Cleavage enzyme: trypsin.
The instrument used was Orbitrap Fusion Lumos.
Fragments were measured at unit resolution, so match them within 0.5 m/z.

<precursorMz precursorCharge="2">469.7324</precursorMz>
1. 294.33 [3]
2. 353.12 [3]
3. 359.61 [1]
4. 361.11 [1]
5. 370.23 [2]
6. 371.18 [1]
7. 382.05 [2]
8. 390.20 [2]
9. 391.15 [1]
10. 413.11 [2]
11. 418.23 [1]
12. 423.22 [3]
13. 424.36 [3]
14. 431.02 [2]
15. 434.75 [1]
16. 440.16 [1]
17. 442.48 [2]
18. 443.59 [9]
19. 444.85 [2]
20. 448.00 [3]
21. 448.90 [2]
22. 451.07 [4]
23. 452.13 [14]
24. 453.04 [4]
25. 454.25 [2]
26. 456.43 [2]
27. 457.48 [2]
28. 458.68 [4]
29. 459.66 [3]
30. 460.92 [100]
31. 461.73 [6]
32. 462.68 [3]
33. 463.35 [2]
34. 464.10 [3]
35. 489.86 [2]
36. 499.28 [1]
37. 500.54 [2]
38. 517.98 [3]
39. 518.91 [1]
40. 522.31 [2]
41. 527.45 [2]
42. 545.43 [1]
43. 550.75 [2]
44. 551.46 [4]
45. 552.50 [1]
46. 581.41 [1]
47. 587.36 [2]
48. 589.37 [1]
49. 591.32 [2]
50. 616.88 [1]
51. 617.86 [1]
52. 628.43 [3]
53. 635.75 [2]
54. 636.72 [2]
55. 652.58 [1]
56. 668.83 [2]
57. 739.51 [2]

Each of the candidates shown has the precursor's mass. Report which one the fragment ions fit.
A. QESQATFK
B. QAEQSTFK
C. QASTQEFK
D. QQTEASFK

C = QASTQEFK.

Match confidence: fairly high
Labelled peaks: 294.33 y2+, 423.22 y3+, 460.92 prec-H2O++, 551.46 y4+, 552.50 y4+ iso1, 628.43 b6-NH3+, 739.51 y6+